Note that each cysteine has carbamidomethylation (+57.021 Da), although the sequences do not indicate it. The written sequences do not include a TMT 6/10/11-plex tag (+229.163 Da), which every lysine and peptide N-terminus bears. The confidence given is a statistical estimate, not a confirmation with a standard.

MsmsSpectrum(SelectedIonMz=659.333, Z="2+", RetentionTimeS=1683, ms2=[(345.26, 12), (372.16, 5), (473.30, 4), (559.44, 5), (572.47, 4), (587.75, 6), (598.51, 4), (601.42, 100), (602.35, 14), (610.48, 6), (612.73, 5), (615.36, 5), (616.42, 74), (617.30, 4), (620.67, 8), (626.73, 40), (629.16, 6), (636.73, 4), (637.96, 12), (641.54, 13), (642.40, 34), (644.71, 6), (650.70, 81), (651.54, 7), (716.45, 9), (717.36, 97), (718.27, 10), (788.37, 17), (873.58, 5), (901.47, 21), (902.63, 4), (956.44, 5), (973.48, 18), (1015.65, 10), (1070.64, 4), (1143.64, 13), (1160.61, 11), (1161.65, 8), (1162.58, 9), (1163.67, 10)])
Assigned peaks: {"y5": 601.42, "y6": 716.45, "y8": 973.48, "b1": 345.26, "b2": 473.30, "b3": 602.35, "b4": 717.36, "b5": 788.37, "b6": 901.47, "b7": 1015.65, "b8": 1143.64, "y8-NH3": 956.44, "a6": 873.58, "precursor-H2O++": 650.70, "b4 iso1": 718.27, "b6 iso1": 902.63}
Best match: DQEDALNQR (99%)
Molecular formula: C50[13C]4H89N16[15N]O21 | Matched intensity: 59% | Species: Homo sapiens | Order taken from the database: none

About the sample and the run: Taxonomy: Homo sapiens. Proteins were subjected to digestion with trypsin. Data were collected with CID fragmentation on Orbitrap Fusion Lumos. MS2 resolution: low (0.5 m/z tolerance).